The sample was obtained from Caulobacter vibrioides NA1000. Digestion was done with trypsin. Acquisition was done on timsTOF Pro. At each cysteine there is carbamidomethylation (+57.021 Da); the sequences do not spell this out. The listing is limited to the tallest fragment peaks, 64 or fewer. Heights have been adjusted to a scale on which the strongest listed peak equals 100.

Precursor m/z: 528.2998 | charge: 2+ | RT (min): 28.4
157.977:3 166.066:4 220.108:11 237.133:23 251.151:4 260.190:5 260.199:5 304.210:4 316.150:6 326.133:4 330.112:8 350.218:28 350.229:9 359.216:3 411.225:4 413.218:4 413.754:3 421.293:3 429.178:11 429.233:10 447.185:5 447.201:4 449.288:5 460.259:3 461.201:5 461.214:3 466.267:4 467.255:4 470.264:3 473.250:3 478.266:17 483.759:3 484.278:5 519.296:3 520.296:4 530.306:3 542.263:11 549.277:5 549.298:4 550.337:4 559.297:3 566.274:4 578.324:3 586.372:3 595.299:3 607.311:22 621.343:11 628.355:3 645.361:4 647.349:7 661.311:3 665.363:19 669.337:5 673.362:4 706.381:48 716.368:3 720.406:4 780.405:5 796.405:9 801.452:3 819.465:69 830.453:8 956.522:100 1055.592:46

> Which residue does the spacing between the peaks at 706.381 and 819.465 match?
With a residue mass of 113.084, leucine or isoleucine (L/I) matches the gap of 113.084.

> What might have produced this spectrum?
VHLVESMIK (99%)

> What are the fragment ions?
956.522 [y8] | 819.465 [y7] | 706.381 [y6] | 1055.592 [precursor] | 350.218 [b3] | 237.133 [b2] | 607.311 [y5] | 665.363 [b6] | 478.266 [y4] | 429.233 [int. LVES] | 796.405 [b7] | 647.349 [b6-H2O] | 316.150 [int. VES] | 449.288 [b4] | 260.199 [y2] | 251.151 [int. HL] | 550.337 [a5] | 801.452 [y7-H2O] | 421.293 [a4] | 460.259 [y4-H2O] | 519.296 [precursor-H2O^2] | 578.324 [b5]